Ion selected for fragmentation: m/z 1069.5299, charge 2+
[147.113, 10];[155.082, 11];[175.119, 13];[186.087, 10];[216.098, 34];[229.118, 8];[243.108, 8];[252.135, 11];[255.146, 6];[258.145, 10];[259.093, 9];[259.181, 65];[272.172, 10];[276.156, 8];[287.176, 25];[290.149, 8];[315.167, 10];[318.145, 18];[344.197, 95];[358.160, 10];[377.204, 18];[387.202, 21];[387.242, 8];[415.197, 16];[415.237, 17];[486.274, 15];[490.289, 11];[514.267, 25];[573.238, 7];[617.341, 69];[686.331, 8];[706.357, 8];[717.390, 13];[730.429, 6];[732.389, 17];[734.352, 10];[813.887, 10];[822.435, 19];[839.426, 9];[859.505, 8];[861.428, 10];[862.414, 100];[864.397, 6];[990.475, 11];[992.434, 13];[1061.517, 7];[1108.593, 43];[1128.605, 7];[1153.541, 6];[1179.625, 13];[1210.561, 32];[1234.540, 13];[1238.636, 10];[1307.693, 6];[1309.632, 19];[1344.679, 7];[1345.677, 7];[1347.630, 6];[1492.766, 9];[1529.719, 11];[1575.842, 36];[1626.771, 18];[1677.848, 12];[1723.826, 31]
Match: [Delta:H(2)C(2)]-LFGAPPGYVGYEEGGQLTEK (confidence 0.85)
PTMs: an acetaldehyde adduct on the N-terminus
Matched intensity: 57%
Bonds covered: 15 of 19
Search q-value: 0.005
Measured neutral mass: 2137.045 Da
Order not shown by the fragments: L1-F2, G7-Y8, G14-Q16
Fragment ions: 862.414 is y_16^2; 344.197 is b_3; 259.181 is a_2; 1210.561 is y_11; 1723.826 is y_16; 514.267 is int PPGYV; 287.176 is b_2; 1309.632 is y_12; 1626.771 is y_15; 377.204 is y_3; 318.145 is int PGY; 732.389 is y_7; 415.237 is b_4; 415.197 is int PPGY; 1529.719 is y_14; 490.289 is y_4; 155.082 is int PG; 990.475 is y_9; 252.135 is int PPG; 861.428 is y_8; 258.145 is y_2-H2O; 186.087 is int GQ; 813.887 is y_15^2; 147.113 is y_1; 259.093 is int EE; 276.156 is y_2; 387.242 is a_4; 243.108 is int GGQ; 1153.541 is y_10

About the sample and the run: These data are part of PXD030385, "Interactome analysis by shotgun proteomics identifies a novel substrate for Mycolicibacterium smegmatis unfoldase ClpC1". The sample under study is from Mycolicibacterium smegmatis MC2 155. The sample: strain: MC2155; treatment: anti-FLAG co-immunoprecipitation. The proteins were cleaved with trypsin. Analysis was carried out on Q Exactive.